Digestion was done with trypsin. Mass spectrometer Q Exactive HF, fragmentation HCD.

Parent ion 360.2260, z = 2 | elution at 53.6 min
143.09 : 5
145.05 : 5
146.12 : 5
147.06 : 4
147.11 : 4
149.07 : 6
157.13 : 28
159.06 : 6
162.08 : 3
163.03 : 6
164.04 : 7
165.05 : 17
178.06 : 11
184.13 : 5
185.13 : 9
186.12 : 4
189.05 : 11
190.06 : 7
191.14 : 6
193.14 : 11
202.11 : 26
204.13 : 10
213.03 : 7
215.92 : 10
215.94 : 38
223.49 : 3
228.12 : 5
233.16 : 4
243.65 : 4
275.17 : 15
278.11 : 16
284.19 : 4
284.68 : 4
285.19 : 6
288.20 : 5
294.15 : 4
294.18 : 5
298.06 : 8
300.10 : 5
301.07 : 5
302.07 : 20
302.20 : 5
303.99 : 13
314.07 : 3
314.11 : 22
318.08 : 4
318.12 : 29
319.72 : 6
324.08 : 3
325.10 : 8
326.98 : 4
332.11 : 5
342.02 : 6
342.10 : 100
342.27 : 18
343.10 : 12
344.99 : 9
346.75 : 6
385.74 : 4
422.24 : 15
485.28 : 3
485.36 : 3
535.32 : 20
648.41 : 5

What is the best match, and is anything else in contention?
ALLFAGK
Match probability: 0.99
Alternative assignments: none in contention

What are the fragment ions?
y(1)+ 147.11; y(2)+ 204.13; y(3)+ 275.17; y(4)+ 422.24; y(5)+ 535.32; y(6)+ 648.41; b(2)+ 185.13; y(2)-H2O+ 186.12; a(2)+ 157.13

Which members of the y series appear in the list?
y1, y2, y3, y4, y5 and y6.

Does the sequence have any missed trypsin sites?
Zero missed sites.

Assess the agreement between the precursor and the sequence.
Error -0.4 ppm vs. calculated m/z 360.2262.